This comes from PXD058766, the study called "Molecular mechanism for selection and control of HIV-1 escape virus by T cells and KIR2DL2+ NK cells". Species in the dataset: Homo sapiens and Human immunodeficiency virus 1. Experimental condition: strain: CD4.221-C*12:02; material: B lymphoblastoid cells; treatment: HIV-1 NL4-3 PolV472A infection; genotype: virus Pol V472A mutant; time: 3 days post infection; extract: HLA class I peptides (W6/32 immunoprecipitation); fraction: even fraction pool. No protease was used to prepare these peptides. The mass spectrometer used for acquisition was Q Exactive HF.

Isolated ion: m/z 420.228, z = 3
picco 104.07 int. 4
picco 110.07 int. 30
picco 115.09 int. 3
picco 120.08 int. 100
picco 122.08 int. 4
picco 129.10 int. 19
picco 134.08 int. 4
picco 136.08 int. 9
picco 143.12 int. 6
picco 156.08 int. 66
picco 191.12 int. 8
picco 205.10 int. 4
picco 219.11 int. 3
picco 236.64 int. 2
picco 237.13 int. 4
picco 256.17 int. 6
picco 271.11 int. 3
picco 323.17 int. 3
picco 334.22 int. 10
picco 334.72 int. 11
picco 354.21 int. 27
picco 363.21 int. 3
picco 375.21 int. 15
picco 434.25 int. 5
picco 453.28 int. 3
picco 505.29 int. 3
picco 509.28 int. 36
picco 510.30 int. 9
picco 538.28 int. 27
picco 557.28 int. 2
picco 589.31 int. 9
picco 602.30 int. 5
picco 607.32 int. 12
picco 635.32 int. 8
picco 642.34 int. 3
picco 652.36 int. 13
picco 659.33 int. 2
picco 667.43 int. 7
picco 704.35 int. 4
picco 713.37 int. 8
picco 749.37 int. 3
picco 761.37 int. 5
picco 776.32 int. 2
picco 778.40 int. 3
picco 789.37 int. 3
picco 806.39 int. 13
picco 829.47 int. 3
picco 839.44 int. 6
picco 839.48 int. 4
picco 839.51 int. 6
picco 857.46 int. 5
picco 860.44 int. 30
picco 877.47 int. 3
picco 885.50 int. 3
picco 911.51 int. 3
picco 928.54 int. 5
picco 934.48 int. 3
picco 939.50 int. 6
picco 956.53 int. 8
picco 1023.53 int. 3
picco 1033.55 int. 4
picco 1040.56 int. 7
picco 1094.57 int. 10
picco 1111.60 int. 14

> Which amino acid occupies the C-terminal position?
Histidine, H.

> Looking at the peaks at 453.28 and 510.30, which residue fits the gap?
The gap equals 57.02 and corresponds to glycine (G), which has a residue mass of 57.02.

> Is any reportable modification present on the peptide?
No modifications to list.

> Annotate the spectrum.
y(1) +H (156.08), y(3) +VV (354.21), y(4) +V (453.28), y(5) +G (510.30), y(9) (1040.56), y(10) +A (1111.60), b(2) +FA (219.11), b(3) +R (375.21), b(4) +Y (538.28), b(6) +PN (749.37), b(7) +G (806.39), y(2)-H2O (237.13), y(6)-NH3 (607.32), y(9)-NH3 (1023.53), y(10)-NH3 (1094.57), b(7)-NH3 (789.37), a(2) (191.12), a(7) (778.40), GVV internal (256.17), imm(H) (110.07), imm(F) (120.08), imm(Y) (136.08)

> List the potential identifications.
{"FARYPNGVVVH": "99%"}

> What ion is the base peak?
Ion imm(F) is the peak at m/z 120.08: the immonium ion of phenylalanine.